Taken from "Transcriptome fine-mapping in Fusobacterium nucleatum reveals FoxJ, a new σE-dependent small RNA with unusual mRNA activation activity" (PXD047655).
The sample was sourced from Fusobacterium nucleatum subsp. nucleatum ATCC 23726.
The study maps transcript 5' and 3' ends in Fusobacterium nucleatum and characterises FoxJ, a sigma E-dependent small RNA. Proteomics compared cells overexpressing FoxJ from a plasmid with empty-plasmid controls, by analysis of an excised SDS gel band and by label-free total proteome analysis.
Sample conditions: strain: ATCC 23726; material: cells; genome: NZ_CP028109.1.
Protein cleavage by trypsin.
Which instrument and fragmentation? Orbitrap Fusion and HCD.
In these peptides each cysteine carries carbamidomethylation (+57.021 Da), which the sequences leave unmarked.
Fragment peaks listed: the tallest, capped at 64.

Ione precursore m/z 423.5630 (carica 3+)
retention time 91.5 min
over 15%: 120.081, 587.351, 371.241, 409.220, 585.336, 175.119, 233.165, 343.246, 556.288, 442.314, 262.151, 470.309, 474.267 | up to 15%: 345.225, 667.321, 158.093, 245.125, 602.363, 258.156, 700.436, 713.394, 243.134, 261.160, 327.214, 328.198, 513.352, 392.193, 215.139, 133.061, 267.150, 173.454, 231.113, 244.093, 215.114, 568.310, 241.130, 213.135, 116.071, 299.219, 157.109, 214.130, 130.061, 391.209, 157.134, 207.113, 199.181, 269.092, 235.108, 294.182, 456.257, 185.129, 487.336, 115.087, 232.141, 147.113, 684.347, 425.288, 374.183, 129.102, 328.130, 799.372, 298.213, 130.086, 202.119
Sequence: RTLVDQFFSR - 99%
Monoisotopic mass: 1267.6673 Da
Matched intensity: 65%
Taxon: Fusobacterium nucleatum
Order not fixed by the main ion series: R1-T2
Fragment assignments: 120.08 (imm. F); 157.11 (y(1)-18); 158.09 (y(1)-17); 175.12 (y(1)); 207.11 (internal FS-28); 215.14 (internal TL); 235.11 (internal FS); 241.13 (b(2)-17); 244.09 (internal DQ); 245.13 (y(2)-17); 258.16 (b(2)); 262.15 (y(2)); 343.25 (a(3)); 371.24 (b(3)); 391.21 (y(3)-18); 392.19 (y(3)-17); 409.22 (y(3)); 442.31 (a(4)); 470.31 (b(4)); 556.29 (y(4)); 568.31 (b(5)-17); 585.34 (b(5)); 667.32 (y(5)-17); 684.35 (y(5)); 713.39 (b(6)); 799.37 (y(6))